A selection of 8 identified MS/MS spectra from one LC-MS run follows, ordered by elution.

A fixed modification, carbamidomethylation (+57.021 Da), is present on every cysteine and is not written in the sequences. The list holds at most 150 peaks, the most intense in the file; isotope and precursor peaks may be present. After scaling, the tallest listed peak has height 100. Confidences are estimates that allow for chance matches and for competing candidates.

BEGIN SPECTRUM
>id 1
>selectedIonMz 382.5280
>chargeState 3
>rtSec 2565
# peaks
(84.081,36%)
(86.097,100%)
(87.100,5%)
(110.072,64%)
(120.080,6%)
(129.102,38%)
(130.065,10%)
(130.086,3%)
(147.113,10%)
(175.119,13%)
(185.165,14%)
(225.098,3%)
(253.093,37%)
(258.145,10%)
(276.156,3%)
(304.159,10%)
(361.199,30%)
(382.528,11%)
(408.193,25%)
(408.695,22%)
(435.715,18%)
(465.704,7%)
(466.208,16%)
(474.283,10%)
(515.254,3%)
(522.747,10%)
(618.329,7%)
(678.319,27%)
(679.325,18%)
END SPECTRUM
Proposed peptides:
* RFGLSGHDEK [99%]
Modifications: none
Calculated monoisotopic mass: 1144.5625 Da
Precursor mass error: -0.3 ppm
Share of listed intensity explained: 68%
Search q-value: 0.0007
From protein: Phosphoribosyl-ATP pyrophosphatase (hisE, Q88D14)
Fragment ions:
ion	m/z
y1	147.113
y2	276.156
b3	361.199
b4	474.283
b8++	435.715
y1-H2O	129.102
y1-NH3	130.086
y2-H2O	258.145
p+++	382.528
internal-HD-CO	225.098
internal-HD	253.093
K-NH3 immonium	84.081
L/I immonium	86.097
H immonium	110.072
F immonium	120.080
L/I immonium M+1	87.100

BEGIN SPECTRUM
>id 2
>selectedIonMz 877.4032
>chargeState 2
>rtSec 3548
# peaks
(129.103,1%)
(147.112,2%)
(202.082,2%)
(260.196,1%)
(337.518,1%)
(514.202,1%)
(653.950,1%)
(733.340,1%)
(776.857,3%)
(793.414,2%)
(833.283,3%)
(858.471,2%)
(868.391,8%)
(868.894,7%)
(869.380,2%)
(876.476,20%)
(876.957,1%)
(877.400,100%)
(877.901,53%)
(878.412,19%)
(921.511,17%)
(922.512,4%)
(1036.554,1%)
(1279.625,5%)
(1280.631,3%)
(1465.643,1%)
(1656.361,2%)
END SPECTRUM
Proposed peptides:
* SNSGEGGEDPSRYGTIK [90%]
Modifications: none
Calculated monoisotopic mass: 1752.7915 Da
Precursor mass error: +0.2 ppm
Share of listed intensity explained: 81%
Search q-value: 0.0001
From protein: Glutamate synthase [NADPH] large chain (gltB, Q88CV4)
Fragment ions:
ion	m/z
y1	147.112
y2	260.196
y8	921.511
y9	1036.554
y12	1279.625
y14++	733.340
y15++	776.857
b2	202.082
b9	833.283
y1-H2O	129.103
p-H2O++	868.391
p++	877.400
p-H2O++ M+1	868.894
p++ M+1	877.901
y8 M+1	922.512
y12 M+1	1280.631

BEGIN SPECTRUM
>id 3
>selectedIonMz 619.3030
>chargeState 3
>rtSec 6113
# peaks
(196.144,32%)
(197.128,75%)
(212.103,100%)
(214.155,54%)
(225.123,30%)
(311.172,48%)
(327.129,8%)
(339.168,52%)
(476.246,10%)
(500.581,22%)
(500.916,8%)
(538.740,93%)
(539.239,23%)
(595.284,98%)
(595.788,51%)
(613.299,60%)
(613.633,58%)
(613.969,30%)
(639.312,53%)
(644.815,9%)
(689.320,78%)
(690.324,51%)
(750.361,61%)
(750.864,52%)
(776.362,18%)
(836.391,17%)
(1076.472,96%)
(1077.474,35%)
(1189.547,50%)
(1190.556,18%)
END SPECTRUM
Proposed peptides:
* QLDPNVIGNEHYETAR [90%]
Modifications: none
Calculated monoisotopic mass: 1854.8860 Da
Precursor mass error: +0.6 ppm
Share of listed intensity explained: 82%
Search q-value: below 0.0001
From protein: ATP synthase subunit beta (atpD, Q88BX4)
Fragment ions:
ion	m/z
y4	476.246
y5	639.312
y6	776.362
y9	1076.472
y9++	538.740
y10	1189.547
y10++	595.284
y11++	644.815
y13++	750.361
y13+++	500.581
b2-NH3	225.123
b3-H2O	339.168
a2	214.155
p-H2O+++	613.299
internal-PN	212.103
internal-PNV	311.172
internal-DPN	327.129
y13+++ M+1	500.916
y9++ M+1	539.239
y10++ M+1	595.788
p-H2O+++ M+1	613.633
p-H2O+++ M+2	613.969
y13++ M+1	750.864
y9 M+1	1077.474
y10 M+1	1190.556

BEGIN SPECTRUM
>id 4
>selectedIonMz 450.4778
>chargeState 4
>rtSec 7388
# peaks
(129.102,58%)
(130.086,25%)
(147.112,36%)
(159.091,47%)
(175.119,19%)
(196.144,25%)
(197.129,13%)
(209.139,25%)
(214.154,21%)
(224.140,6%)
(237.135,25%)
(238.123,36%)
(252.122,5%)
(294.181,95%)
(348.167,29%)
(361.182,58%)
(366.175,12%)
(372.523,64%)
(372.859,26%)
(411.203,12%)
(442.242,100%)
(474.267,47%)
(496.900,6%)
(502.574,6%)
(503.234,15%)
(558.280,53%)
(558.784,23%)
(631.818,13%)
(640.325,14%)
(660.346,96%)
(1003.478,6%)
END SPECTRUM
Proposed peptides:
* HVEHLDRLDFQDFK [99%]
Modifications: none
Calculated monoisotopic mass: 1797.8798 Da
Precursor mass error: +1.3 ppm
Share of listed intensity explained: 52%
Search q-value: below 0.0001
From protein: 4-hydroxy-3-methylbut-2-en-1-yl diphosphate synthase (flavodoxin) (ispG, Q88PJ7)
Fragment ions:
ion	m/z
y1	147.112
y2	294.181
b2	237.135
b3	366.175
b4	503.234
b4++	252.122
b9++	558.280
b9+++	372.523
b10++	631.818
b12+++	502.574
y1-H2O	129.102
y1-NH3	130.086
y10-NH3++	640.325
b3-H2O	348.167
a2	209.139
b9+++ M+1	372.859
b9++ M+1	558.784

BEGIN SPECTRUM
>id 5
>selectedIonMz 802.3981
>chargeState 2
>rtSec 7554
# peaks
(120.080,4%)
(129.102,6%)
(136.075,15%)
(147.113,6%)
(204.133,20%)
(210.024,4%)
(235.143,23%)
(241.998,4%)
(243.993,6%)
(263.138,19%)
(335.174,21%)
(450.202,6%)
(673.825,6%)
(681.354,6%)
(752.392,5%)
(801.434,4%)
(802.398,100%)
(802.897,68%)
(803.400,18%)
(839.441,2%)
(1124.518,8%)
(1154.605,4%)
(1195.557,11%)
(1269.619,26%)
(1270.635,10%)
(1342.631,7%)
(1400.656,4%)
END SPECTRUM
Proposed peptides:
* GSIPVRNDMLADMGK [90%]
Modifications: none
Calculated monoisotopic mass: 1602.7858 Da
Precursor mass error: -2.6 ppm
Share of listed intensity explained: 70%
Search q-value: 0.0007
From protein: Mannose/glucose ABC transporter, glucose-binding periplasmic protein (gtsA, Q88P38)
Fragment ions:
ion	m/z
y1	147.113
y2	204.133
y3	335.174
y4	450.202
y12++	673.825
b8	839.441
b11	1154.605
b12	1269.619
b13	1400.656
y1-H2O	129.102
p++	802.398
p++ M+1	802.897
p++ M+2	803.400
Likely also present: VYFADEQAGYNLSK, 2+, precursor 802.88. Ions: b2 263.138, y6 681.354, y7 752.392, y10 1124.518, y11 1195.557, y12 1342.631

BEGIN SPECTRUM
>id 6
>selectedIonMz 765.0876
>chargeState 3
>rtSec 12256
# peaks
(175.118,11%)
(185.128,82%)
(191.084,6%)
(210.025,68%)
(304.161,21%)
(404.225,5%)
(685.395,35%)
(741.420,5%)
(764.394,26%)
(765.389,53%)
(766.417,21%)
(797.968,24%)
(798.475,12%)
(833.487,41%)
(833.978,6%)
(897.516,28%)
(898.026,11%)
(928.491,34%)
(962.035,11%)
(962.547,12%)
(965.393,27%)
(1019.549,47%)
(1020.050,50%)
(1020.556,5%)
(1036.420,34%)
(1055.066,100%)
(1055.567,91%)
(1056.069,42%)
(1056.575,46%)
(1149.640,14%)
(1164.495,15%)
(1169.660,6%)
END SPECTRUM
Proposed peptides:
* ALADEQALQALLKENPALAASR [99%]
Modifications: none
Calculated monoisotopic mass: 2292.2438 Da
Precursor mass error: -1.2 ppm
Share of listed intensity explained: 68%
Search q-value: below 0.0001
From protein: Heme/hemin ABC transporter, periplasmic heme/hemin-binding protein (PP_4689, Q88DX9)
Fragment ions:
ion	m/z
y1	175.118
y4	404.225
y7	685.395
y9	928.491
y11	1169.660
y14++	741.420
y15++	797.968
y16++	833.487
y17++	897.516
y18++	962.035
y19++	1019.549
y20++	1055.066
b2	185.128
y15++ M+1	798.475
y19++ M+1	1020.050
y19++ M+2	1020.556
y20++ M+1	1055.567
y20++ M+2	1056.069
y20++ M+3	1056.575

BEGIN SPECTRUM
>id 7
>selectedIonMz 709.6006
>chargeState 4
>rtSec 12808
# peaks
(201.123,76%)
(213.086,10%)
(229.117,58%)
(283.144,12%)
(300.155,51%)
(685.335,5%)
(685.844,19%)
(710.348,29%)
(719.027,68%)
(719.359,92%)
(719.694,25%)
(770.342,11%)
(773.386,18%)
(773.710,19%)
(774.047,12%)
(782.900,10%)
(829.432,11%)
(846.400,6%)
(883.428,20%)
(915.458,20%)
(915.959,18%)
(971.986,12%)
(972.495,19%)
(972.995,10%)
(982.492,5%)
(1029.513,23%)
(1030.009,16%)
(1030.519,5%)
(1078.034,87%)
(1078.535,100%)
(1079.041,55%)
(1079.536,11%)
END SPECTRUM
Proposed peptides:
* DLAAFYPDLGDERLQTAICVFHQR [90%]
Modifications: only the fixed ones
Calculated monoisotopic mass: 2834.3810 Da
Precursor mass error: -2.7 ppm
Share of listed intensity explained: 85%
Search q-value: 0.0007
From protein: Glutamate synthase [NADPH] large chain (gltB, Q88CV4)
Fragment ions:
ion	m/z
y6	846.400
y13++	829.432
y15++	915.458
y16++	971.986
y17++	1029.513
y18++	1078.034
y18+++	719.027
y19+++	773.386
b2	229.117
b3	300.155
a2	201.123
internal-PD	213.086
y18+++ M+1	719.359
y18+++ M+2	719.694
y15++ M+1	915.959
y16++ M+1	972.495
y16++ M+2	972.995
y17++ M+1	1030.009
y17++ M+2	1030.519
y18++ M+1	1078.535
y18++ M+2	1079.041
y18++ M+3	1079.536

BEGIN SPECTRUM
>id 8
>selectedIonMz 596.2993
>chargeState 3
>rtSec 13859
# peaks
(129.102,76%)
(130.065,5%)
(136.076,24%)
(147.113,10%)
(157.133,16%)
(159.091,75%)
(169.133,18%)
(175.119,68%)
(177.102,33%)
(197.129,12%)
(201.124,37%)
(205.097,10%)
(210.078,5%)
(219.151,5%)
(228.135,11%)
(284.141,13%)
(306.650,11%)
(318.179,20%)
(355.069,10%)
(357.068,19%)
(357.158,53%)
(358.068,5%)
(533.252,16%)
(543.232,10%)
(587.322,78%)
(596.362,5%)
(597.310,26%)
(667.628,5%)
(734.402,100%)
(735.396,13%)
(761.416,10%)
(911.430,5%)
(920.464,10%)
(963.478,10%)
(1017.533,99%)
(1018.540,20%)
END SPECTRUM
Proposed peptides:
* AGVPVCWPWFGNLQR [90%]
Modifications: only the fixed ones
Calculated monoisotopic mass: 1785.8773 Da
Precursor mass error: -0.7 ppm
Share of listed intensity explained: 64%
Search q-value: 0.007
From protein: Putative glucose-6-phosphate 1-epimerase (PP_5332, Q88C51)
Fragment ions:
ion	m/z
y1	175.119
y5	587.322
y6	734.402
y7	920.464
y8	1017.533
b3	228.135
internal-VP-CO	169.133
internal-FG-CO	177.102
internal-VP	197.129
internal-FG	205.097
internal-WP	284.141
internal-PVC	357.158
W immonium	159.091
y8 M+1	1018.540

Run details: The sample under study is from Pseudomonas putida KT2440. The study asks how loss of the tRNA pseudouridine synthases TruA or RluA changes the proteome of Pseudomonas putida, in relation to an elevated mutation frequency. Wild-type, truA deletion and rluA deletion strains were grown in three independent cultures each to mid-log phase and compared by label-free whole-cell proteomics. Recorded for this sample: strain: PaW85 (KT2440 isogenic); material: whole cells; genotype: truA deletion; medium: M9 glucose + casamino acids; time: mid-log phase. Protease: trypsin. The experiment used LTQ Orbitrap XL as its mass spectrometer.